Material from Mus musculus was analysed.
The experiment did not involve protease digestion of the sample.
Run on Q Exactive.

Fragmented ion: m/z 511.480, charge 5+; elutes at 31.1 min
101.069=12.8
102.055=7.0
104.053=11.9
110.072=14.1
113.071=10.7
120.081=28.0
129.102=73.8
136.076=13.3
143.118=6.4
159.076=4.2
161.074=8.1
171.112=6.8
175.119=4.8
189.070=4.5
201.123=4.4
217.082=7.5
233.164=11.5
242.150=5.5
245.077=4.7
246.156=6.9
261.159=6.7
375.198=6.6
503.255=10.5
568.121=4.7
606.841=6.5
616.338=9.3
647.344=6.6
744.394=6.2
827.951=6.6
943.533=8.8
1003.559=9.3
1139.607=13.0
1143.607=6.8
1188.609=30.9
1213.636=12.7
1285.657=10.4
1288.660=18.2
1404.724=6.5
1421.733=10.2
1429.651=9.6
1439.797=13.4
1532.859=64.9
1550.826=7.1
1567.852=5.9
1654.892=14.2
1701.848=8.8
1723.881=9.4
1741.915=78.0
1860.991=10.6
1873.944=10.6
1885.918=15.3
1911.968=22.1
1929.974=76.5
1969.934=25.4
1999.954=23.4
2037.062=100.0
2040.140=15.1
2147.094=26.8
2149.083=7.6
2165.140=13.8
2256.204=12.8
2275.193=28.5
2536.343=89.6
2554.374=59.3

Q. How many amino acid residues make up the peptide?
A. 22 residues.

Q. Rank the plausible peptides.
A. KFLQPGSQRKPPMDAKQIQEAR
Est. probability: 0.99
Next best: none in contention

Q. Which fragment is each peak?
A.
101.07: Q immonium
102.06: E immonium
104.05: M immonium
120.08: F immonium
175.12: y1
246.16: y2
375.20: y3
503.26: y4
616.34: y5
647.34: y17+++
744.39: y6
943.53: y8
1139.61: y20++
2037.06: y18
2147.09: y19-H2O
2165.14: y19

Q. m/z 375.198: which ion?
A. Peak m/z 375.198 -> y3: the last 3 residues (EAR), charge 1+.

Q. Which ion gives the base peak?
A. The signal at m/z 2037.062 corresponds to y18, namely the last 18 residues (PGSQRKPPMDAKQIQEAR), charge 1+.

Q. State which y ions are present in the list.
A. y1, y2, y3, y4, y5, y6, y8, y17, y18, y19 and y20.